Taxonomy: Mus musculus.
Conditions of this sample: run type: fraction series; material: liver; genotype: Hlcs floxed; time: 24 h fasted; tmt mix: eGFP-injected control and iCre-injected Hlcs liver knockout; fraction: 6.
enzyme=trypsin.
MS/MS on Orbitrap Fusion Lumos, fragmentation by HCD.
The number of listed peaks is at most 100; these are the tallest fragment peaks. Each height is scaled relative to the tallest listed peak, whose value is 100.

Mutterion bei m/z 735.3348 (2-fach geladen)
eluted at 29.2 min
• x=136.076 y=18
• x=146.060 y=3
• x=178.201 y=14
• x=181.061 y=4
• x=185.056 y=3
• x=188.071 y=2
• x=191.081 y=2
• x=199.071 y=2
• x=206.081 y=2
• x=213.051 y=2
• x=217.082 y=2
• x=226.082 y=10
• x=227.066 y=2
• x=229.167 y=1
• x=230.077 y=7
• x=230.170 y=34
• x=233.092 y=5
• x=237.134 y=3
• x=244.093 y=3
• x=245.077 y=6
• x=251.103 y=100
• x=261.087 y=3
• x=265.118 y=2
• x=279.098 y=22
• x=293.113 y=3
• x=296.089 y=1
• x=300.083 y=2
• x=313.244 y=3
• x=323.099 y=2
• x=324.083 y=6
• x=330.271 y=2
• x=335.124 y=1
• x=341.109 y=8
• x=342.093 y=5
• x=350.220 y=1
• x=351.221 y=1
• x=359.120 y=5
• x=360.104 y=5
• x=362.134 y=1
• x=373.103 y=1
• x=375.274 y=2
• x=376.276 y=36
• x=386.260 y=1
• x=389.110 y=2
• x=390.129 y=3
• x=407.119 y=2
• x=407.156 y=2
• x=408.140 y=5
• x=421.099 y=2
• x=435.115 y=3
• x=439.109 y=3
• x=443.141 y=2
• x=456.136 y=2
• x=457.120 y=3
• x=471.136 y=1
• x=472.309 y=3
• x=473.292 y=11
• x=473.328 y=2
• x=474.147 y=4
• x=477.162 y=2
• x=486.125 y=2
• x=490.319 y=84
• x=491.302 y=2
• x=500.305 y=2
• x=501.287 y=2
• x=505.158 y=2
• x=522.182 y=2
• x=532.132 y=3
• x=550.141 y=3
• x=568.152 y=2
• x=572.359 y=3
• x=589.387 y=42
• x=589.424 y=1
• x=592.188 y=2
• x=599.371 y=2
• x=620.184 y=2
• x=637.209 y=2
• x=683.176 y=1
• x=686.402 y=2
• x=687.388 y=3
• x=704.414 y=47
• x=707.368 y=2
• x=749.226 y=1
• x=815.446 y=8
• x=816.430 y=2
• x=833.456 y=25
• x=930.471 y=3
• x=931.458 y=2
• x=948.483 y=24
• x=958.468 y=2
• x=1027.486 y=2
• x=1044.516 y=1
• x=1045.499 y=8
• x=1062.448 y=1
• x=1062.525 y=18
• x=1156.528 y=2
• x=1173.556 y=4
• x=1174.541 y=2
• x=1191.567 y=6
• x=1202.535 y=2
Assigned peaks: y1 376.276; y2 490.319; y3 589.387; y4 704.414; y5 833.456; y6 948.483; y7 1062.525; y8 1191.567; b2 279.098; b3 408.140; b4 522.182; b5 637.209; y2-H2O 472.309; y2-NH3 473.292; y3-NH3 572.359; y4-H2O 686.402; y4-NH3 687.388; y5-H2O 815.446; y5-NH3 816.430; y6-H2O 930.471; y6-NH3 931.458; y7-H2O 1044.516; y7-NH3 1045.499; y8-H2O 1173.556; y8-NH3 1174.541; b2-H2O 261.087; b3-H2O 390.129; b4-NH3 505.158; b5-NH3 620.184; b6-NH3 749.226; a2 251.103; internal DE-CO 217.082; internal EN-H2O 226.082; internal DE-H2O 227.066; internal ND 230.077; internal EN 244.093; internal DE 245.077; internal YE-CO 265.118; internal YE 293.113; internal END-H2O 341.109; internal DED-H2O 342.093; internal END 359.120; internal DED 360.104; internal YEN 407.156; internal NDED 474.147; Y immonium 136.076; intact tag 230.170
Best match: DYENDEDVNK[TMT6plex]
Estimated probability: 0.99
Modifications: a TMT 6/10/11-plex tag on K10; Chemical formula: C58[13C]4H93N14[15N]O26; Calculated mass: 1468.6521 Da; Mass error: +2.0 ppm; From protein: Trafficking protein particle complex subunit 3 (Trappc3, O55013); Protein positions: 33-42; Species: Mus musculus; Measured neutral mass: 1468.655 Da